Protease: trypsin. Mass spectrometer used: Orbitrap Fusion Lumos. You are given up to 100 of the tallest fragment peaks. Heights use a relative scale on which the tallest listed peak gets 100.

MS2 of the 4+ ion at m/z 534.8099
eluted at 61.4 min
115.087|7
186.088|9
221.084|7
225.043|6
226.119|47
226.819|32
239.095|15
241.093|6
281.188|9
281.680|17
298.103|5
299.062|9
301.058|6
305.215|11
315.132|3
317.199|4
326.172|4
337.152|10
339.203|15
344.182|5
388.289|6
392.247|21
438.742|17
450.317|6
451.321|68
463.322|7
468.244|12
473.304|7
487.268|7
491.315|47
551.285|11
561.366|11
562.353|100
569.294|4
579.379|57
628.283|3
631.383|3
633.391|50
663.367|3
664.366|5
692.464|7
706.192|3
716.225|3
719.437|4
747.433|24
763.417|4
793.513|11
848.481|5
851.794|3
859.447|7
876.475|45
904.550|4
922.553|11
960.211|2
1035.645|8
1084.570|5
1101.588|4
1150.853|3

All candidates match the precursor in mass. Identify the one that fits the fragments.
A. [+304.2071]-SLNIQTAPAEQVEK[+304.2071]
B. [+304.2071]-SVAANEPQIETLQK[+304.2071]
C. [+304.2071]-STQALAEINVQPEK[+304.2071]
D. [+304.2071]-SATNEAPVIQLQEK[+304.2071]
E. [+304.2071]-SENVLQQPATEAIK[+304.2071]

Candidate B: [+304.2071]-SVAANEPQIETLQK[+304.2071].

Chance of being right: 99%
Peak assignments:
- internal AN, 186.088
- internal PQ, 226.119
- y2-NH3^2+, 281.680
- cleaved tag, 305.215
- internal ANE, 315.132
- internal IET-H2O, 326.172
- internal PQI, 339.203
- internal IET, 344.182
- b1, 392.247
- y1, 451.321
- a2, 463.322
- internal EPQI, 468.244
- b2-H2O, 473.304
- b2, 491.315
- y2-H2O, 561.366
- b3, 562.353
- internal PQIET, 569.294
- y2, 579.379
- b4, 633.391
- y3, 692.464
- a5, 719.437
- b5, 747.433
- y4, 793.513
- a6, 848.481
- b6-NH3, 859.447
- b6, 876.475
- y5-H2O, 904.550
- y5, 922.553
- y6, 1035.645
- b8-NH3, 1084.570
- b8, 1101.588